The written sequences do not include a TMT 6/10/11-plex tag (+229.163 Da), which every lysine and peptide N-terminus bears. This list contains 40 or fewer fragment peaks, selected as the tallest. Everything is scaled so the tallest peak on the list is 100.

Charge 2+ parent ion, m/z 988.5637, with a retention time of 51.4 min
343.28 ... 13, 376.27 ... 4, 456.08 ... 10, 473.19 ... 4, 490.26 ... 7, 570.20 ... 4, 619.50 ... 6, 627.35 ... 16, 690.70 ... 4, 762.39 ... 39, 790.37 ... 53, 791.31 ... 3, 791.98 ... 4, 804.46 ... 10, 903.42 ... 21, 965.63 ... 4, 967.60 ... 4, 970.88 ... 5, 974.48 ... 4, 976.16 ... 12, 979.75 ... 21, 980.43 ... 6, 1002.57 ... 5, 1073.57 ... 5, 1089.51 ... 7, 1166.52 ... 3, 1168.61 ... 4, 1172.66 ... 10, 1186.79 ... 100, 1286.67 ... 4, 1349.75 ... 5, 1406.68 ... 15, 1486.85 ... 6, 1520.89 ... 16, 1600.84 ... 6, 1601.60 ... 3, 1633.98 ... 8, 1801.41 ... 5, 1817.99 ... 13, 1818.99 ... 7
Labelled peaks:
y9 1186.79
b5 790.37
a5 762.39
precursor-H2O^2+ 979.75
y6 903.42
b4 627.35
y12 1520.89
y11 1406.68
b1 343.28
b9 1172.66
b2 456.08
y5 804.46
y13 1633.98
y8 1089.51
y2 490.26
b12 1486.85
b13 1600.84
y3 619.50
y10 1349.75
y7 1002.57
b8 1073.57
b3 570.20
y9-H2O 1168.61
y1 376.27
b10 1286.67
b7 974.48
y2-NH3 473.19
b5 isotope 791.31
Candidate: LINGYPSVVNAENK
Reliability: 99%
Alternatives: none
Monoisotopic mass: 1975.1144 Da
Backbone bonds with an ion: 13 of 13
Protein: PAX3- and PAX7-binding protein 1 (PAXBP1, Q9Y5B6)
Location: 714-727
Protein's organism: Homo sapiens
Measured neutral mass: 1975.113 Da
Residues the ladder does not order: none

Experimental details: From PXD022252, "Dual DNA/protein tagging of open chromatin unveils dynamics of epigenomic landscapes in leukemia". organism=Homo sapiens. Recorded for this sample: material: nuclear lysate; extract: streptavidin enrichment of biotin-tagged chromatin proteins. The peptides come from proteins digested with trypsin. MS instrument: LTQ Orbitrap | fragmentation: CID. The fragment scans are low resolution (about ±0.5 m/z).